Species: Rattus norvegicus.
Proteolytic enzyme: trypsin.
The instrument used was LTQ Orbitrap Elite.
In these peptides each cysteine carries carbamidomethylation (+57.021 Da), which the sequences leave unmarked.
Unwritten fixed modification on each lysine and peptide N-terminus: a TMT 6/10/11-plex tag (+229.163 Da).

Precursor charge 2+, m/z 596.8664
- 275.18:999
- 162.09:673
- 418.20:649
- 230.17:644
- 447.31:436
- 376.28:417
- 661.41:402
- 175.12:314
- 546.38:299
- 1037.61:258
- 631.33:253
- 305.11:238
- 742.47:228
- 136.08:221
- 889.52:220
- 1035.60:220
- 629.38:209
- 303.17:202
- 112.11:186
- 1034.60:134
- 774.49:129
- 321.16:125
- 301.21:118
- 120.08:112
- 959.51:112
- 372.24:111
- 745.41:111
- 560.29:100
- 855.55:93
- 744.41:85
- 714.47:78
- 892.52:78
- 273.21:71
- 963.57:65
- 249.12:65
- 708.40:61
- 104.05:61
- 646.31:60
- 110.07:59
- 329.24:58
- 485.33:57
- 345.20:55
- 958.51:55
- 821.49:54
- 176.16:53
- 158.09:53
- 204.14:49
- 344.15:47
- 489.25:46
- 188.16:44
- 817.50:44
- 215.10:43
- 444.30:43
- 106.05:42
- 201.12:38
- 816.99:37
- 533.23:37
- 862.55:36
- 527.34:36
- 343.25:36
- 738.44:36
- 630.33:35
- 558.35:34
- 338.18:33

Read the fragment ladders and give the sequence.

The precursor, m/z 596.8664 with charge state 2+, has neutral mass 1191.718 Da.

Reading from the C-terminal end, the y series starts at water plus a proton (19.018):
y1 175.12: +156.10 = R
y2 338.18: +163.06 = Y
y(n) 708.40: +370.22 = a gap that this step does not resolve
y(n) 821.49: +113.09 = L/I
y(n) 892.52: +71.03 = A
Step from the final y ion to the whole peptide (MH+): 300.21 = A with the terminal +229.16

b-ion ladder, read starting at the N-terminus, from a single proton (1.007):
b1 301.21: +300.20 = A with the terminal +229.16
b2 372.24: +71.03 = A
b3 485.33: +113.09 = L/I
b5 629.38: +144.05 = a gap that fits G + S (order open)
b6 742.47: +113.09 = L/I
b7 855.55: +113.08 = L/I
Step from the last b ion to MH+ less water: 319.16 = a gap that fits R + Y (order open)

So far the sequence reads AAL{144.05}LLYR, with masses in place of the unread parts. L stands for leucine or isoleucine, which have the same mass.

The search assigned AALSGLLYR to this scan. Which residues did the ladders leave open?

SG accounts for the 144.05 gap (calc. 144.053).
Peptide mass: 1191.718 Da (calculated).

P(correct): 99%
Fragment ions:
- y1, 175.12
- y2, 338.18
- y6, 708.40
- y7, 821.49
- y8, 892.52
- b1, 301.21
- b2, 372.24
- b3, 485.33
- b5, 629.38
- b6, 742.47
- b7, 855.55
- y1-NH3, 158.09
- y2-NH3, 321.16
- a1, 273.21
- a6, 714.47
- immonium Y, 136.08
- cleaved tag, 230.17